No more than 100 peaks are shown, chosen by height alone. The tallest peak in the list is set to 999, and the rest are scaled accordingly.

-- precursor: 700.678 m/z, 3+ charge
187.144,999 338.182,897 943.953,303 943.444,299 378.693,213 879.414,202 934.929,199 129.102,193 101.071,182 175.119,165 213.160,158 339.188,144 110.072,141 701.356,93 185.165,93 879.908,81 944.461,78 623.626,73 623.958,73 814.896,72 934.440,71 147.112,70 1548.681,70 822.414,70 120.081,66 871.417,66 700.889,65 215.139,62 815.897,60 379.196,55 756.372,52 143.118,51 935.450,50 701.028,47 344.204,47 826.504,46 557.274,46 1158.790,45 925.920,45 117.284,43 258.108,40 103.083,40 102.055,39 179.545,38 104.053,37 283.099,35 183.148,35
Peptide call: TIQEMQQKLEDFRDYR (prob. 99%)
Modified residues: none | Theoretical neutral mass: 2099.0106 Da | Matched intensity: 72% | Bond coverage: 8 of 15 | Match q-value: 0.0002 | Protein: Alpha-actinin-4 (ACTN4, O43707) | Organism: Homo sapiens | Residues the ladder does not order: T1-I2, M5-K8, L9-E10, F12-D14
Peak assignments: 101.07 = immonium Q; 102.06 = immonium E; 104.05 = immonium M; 120.08 = immonium F; 175.12 = y1; 187.14 = a2; 215.14 = b2; 258.11 = int QE; 338.18 = y2; 339.19 = y2 iso1; 378.69 = y5^2+; 379.20 = y5^2+ iso1; 557.27 = y8^2+; 756.37 = y5; 814.90 = y12^2+; 871.42 = y6; 879.41 = y13^2+; 879.91 = y13^2+ iso1; 934.44 = y14-H2O^2+; 934.93 = y14-NH3^2+; 943.44 = y14^2+; 943.95 = y14^2+ iso1; 944.46 = y14^2+ iso2

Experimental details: Sampled organism(s): Homo sapiens. Sample conditions: run type: fraction series; material: kidney cortex biopsy, pooled; fraction: gel slice 07. The peptides come from proteins digested with trypsin. Instrument | Q Exactive HF.